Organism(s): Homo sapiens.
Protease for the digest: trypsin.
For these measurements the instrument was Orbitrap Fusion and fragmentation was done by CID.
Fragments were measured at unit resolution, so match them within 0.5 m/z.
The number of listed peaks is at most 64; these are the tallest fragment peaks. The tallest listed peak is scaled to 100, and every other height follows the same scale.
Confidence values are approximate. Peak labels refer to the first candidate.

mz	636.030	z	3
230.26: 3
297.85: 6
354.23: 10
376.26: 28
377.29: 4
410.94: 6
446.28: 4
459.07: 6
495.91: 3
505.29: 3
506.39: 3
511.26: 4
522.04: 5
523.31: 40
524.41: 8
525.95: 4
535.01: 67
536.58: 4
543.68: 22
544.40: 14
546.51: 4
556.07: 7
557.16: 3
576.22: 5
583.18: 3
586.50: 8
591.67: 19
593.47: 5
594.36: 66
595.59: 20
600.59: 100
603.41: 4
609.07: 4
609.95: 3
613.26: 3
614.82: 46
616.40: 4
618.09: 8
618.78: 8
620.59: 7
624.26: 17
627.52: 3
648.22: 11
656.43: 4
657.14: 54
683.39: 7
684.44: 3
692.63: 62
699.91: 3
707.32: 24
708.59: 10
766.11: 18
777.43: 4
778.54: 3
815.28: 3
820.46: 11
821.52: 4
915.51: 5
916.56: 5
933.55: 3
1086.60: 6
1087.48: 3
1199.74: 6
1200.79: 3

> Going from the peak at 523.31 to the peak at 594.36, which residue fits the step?
The difference is 71.05, which corresponds to alanine (A), residue mass 71.04.

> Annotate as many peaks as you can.
y_4²⁺ 354.23 | y_1 376.26 | y_1 M+1 377.29 | b_2 446.28 | y_6²⁺ 495.91 | y_2-H2O 505.29 | y_2 523.31 | y_2 M+1 524.41 | b_8-H2O²⁺ 535.01 | b_8²⁺ 543.68 | y_7²⁺ 546.51 | b_9-H2O²⁺ or b_9-NH3²⁺ 591.67 | y_3 594.36 | b_9²⁺ 600.59 | y_8²⁺ 603.41 | b_10-H2O²⁺ or b_10-NH3²⁺ 648.22 | b_10²⁺ 657.14 | b_11²⁺ 692.63 | y_4 707.32 | b_12²⁺ 766.11 | b_6 815.28 | y_5 820.46 | y_5 M+1 821.52 | b_7 916.56 | b_8 1086.60 | b_8 M+1 1087.48 | b_9 1199.74 | b_9 M+1 1200.79

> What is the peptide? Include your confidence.
1) [+229.1629]-TDPASNTK[+42.0106]LIAM[+15.9949]K[+229.1629] (confidence 99%)

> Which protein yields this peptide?
Nuclear receptor coactivator 2 (NCOA2, Q15596), residues 773 to 785.

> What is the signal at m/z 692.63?
The annotation at m/z 692.63 is b_11²⁺, which stands for the first 11 residues (TDPASNTKLIA), charge 2+.

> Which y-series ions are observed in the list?
y1, y2, y3, y4, y5, y6, y7 and y8.